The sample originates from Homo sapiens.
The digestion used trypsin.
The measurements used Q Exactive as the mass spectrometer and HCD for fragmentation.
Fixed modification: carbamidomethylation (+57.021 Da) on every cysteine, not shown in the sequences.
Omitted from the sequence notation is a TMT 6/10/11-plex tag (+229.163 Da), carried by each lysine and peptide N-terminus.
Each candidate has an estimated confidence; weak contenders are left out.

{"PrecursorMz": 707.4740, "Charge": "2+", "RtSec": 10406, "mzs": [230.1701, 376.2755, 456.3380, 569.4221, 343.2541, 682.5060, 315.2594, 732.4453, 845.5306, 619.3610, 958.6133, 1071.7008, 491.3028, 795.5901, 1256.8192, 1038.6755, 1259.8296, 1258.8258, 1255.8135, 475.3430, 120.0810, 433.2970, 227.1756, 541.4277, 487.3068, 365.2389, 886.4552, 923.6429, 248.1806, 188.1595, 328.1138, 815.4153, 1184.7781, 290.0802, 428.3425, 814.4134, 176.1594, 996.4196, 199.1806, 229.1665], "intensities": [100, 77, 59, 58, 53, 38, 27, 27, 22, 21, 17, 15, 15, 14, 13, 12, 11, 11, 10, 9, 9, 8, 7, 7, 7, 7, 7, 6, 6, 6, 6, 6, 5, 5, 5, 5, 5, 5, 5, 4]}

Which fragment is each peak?
199.1806: int LL-CO
227.1756: int LL
230.1701: whole tag
315.2594: a1
343.2541: b1
376.2755: y1
428.3425: a2
456.3380: b2
491.3028: y2
541.4277: a3
569.4221: b3
619.3610: y3
682.5060: b4
732.4453: y4
795.5901: b5
845.5306: y5
923.6429: b6
958.6133: y6
1038.6755: b7
1071.7008: y7

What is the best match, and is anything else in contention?
#1 LLLLLQDK - very strong, 99%

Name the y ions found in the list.
y1, y2, y3, y4, y5, y6 and y7.

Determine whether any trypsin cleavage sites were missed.
Zero.